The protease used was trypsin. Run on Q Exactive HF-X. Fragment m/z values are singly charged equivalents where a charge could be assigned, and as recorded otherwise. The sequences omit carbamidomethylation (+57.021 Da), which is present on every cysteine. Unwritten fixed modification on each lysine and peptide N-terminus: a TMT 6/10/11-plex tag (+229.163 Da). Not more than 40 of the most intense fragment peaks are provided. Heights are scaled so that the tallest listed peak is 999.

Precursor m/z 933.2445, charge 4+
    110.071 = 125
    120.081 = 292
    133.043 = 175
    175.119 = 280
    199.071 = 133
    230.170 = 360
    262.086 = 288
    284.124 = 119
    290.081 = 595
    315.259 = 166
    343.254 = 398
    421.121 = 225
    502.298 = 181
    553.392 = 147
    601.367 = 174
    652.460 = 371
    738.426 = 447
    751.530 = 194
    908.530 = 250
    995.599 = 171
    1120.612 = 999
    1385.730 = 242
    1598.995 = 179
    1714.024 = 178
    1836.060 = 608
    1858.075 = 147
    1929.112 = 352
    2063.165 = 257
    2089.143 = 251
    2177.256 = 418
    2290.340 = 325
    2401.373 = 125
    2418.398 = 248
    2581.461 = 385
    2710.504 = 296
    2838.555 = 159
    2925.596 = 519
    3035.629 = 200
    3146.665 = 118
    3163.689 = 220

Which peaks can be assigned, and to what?
m/z 110.071: H immonium
m/z 120.081: F immonium
m/z 133.043: C(cam) immonium
m/z 175.119: y1
m/z 230.170: tag ion
m/z 284.124: internal PDA
m/z 315.259: a1
m/z 343.254: b1
m/z 502.298: y4
m/z 553.392: b3
m/z 601.367: y5
m/z 652.460: b4
m/z 738.426: y6
m/z 751.530: b5
m/z 908.530: y8
m/z 995.599: b7
m/z 1120.612: y10
m/z 1598.995: b10
m/z 1714.024: b11
m/z 1858.075: b13
m/z 1929.112: b14
m/z 2089.143: b15

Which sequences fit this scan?
LPLVVEDFVKDSGACFSASEPDAVHVVLDR [secure]

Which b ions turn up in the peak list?
b1, b3, b4, b5, b7, b10, b11, b13, b14 and b15.

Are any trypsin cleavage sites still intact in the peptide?
1, located after K10.

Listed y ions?
y1, y4, y5, y6, y8 and y10.